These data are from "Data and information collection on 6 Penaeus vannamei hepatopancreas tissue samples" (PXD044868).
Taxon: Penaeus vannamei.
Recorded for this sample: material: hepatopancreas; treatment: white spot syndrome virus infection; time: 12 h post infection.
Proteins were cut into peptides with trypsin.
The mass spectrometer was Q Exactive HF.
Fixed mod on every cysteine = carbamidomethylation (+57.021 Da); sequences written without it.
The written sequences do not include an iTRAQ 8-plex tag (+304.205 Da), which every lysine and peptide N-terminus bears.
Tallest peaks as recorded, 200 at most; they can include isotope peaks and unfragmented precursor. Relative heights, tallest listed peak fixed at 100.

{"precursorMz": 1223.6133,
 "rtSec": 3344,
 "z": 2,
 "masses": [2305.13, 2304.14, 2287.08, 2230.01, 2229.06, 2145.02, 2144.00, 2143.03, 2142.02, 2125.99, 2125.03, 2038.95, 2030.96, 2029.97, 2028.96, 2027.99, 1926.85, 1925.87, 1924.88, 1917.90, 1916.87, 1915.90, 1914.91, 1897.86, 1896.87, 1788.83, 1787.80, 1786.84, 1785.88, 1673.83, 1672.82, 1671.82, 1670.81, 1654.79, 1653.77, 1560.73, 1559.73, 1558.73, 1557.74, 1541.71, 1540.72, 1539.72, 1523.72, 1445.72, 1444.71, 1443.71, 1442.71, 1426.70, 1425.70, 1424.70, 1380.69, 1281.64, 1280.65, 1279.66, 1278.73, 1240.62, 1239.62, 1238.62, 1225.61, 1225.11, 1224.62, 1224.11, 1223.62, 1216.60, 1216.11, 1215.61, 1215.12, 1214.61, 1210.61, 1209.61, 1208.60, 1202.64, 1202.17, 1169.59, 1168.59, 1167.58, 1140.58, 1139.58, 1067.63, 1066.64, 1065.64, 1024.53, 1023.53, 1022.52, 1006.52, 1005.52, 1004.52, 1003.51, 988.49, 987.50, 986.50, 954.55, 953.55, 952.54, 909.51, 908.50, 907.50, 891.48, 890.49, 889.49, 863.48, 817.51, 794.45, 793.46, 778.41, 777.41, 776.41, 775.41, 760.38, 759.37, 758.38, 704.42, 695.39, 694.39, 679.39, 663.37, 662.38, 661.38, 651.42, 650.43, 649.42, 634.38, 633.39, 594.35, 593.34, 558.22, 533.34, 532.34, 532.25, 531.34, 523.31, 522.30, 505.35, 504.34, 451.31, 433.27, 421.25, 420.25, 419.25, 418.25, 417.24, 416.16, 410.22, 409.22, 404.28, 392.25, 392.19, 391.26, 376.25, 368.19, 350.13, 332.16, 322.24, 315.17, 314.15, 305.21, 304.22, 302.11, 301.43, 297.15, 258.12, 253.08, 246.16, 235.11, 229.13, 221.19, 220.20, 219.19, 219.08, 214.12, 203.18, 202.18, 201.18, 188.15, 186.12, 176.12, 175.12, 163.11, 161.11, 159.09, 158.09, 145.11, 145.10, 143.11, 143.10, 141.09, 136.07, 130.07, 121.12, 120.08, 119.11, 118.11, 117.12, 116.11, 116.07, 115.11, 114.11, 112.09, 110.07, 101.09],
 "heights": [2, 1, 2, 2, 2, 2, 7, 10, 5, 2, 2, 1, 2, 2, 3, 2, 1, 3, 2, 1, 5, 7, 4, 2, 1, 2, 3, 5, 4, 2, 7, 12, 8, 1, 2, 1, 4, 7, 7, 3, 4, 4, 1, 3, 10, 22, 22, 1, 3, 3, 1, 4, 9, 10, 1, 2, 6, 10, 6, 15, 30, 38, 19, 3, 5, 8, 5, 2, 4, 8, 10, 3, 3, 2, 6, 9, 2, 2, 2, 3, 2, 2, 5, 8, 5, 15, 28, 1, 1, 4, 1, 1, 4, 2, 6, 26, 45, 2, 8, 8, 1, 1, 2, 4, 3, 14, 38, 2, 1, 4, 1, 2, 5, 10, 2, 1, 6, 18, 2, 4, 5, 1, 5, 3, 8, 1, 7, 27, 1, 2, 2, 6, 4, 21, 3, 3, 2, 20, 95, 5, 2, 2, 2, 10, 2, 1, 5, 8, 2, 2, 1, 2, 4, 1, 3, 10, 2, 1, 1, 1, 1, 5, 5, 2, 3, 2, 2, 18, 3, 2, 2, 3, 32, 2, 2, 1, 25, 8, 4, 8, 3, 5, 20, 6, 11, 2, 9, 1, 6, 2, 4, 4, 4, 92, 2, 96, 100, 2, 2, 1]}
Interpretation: NIEDLDYAWDNVTALYAR (99%)
Theoretical neutral mass: 2445.2119 Da | Error: +0.1 ppm | Explained intensity: 68% | Backbone bonds with an ion: 17 of 17 | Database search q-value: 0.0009 | Source protein: Dystonin (C7M84_001424, A0A423TTR8) | Position in protein: 2855-2872 | Order taken from the database: none
Matched peaks: 175.12 = y1, 246.16 = y2, 409.22 = y3, 522.30 = y4, 593.34 = y5, 694.39 = y6, 793.46 = y7, 907.50 = y8, 1022.52 = y9, 1208.60 = y10, 1442.71 = y12, 1557.74 = y13, 1670.81 = y14, 419.25 = b1, 532.34 = b2, 661.38 = b3, 776.41 = b4, 889.49 = b5, 1004.52 = b6, 1167.58 = b7, 1238.62 = b8, 1424.70 = b9, 1539.72 = b10, 1653.77 = b11, 158.09 = y1-NH3, 229.13 = y2-NH3, 392.19 = y3-NH3, 1896.87 = y16-H2O, 759.37 = b4-NH3, 986.50 = b6-H2O, 987.50 = b6-NH3, 391.26 = a1, 504.34 = a2, 633.39 = a3, 1139.58 = a7, 1214.61 = prec-H2O++, 186.12 = internal NV-CO, 214.12 = internal NV, 235.11 = internal YA, 258.12 = internal AW, 297.15 = internal NVT-H2O, 302.11 = internal WD, 315.17 = internal NVT, 350.13 = internal DYA, 416.16 = internal WDN, 112.09 = imm(R-NH3), 136.07 = imm(Y), 159.09 = imm(W), 114.11 = reporter ion, 115.11 = reporter ion, 116.11 = reporter ion, 117.12 = reporter ion, 118.11 = reporter ion, 119.11 = reporter ion, 121.12 = reporter ion, 176.12 = y1 13C, 410.22 = y3 13C, 505.35 = a2 13C, 523.31 = y4 13C, 533.34 = b2 13C, 594.35 = y5 13C, 662.38 = b3 13C, 695.39 = y6 13C, 760.38 = b4-NH3 13C, 777.41 = b4 13C, 778.41 = b4 13C2, 890.49 = b5 13C, 908.50 = y8 13C, 909.51 = y8 13C2, 1005.52 = b6 13C, 1006.52 = b6 13C2, 1023.53 = y9 13C, 1024.53 = y9 13C2, 1168.59 = b7 13C, 1169.59 = b7 13C2, 1209.61 = y10 13C, 1210.61 = y10 13C2, 1239.62 = b8 13C, 1240.62 = b8 13C2, 1425.70 = b9 13C, 1426.70 = b9 13C2, 1443.71 = y12 13C, 1444.71 = y12 13C2, 1445.72 = y12 13C3, 1540.72 = b10 13C, 1541.71 = b10 13C2, 1558.73 = y13 13C, 1559.73 = y13 13C2, 1560.73 = y13 13C3, 1671.82 = y14 13C, 1672.82 = y14 13C2, 1673.83 = y14 13C3, 1897.86 = y16-H2O 13C